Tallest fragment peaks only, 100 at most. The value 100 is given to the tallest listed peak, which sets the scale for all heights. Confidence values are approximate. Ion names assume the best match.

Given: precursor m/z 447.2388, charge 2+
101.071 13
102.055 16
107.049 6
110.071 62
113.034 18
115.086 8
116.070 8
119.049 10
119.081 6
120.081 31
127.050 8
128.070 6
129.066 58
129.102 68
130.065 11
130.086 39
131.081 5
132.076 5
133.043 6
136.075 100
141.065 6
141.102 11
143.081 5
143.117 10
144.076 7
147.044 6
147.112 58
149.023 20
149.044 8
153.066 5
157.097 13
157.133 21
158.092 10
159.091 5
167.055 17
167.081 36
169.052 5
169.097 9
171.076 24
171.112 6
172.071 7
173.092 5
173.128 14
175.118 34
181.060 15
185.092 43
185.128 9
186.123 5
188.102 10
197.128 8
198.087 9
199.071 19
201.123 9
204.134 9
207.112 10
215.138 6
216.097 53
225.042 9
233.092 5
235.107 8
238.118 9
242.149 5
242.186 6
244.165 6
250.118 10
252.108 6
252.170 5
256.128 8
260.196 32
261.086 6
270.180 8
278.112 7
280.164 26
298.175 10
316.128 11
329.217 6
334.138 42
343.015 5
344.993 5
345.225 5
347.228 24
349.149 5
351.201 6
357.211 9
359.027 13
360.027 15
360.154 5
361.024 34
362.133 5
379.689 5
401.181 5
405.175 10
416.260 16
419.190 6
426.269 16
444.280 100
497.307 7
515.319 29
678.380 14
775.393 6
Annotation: 147.112 y1 +K, 260.196 y2 +L, 347.228 y3 +S, 444.280 y4 +P, 515.319 y5 +A, 678.380 y6 +Y, 216.097 b2 +TN, 129.102 y1-H2O, 130.086 y1-NH3, 242.186 y2-H2O, 329.217 y3-H2O, 426.269 y4-H2O, 497.307 y5-H2O, 775.393 y7-NH3, 198.087 b2-H2O, 199.071 b2-NH3, 362.133 b3-NH3, 188.102 a2, 238.118 int. APS-H2O, 256.128 int. APS, 280.164 int. PSL-H2O, 298.175 int. PSL, 349.149 int. NYA, 419.190 int. YAPS, 136.075 immonium Y
What it could be:
  TNYAPSLK: 65%
  TNYAPSIK: 30%
Neutral mass: 892.463 Da

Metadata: Sample origin: Rattus norvegicus. Experimental condition: method: nanoLC-MS/MS, data-dependent acquisition, label-free. Proteins were proteolysed with trypsin.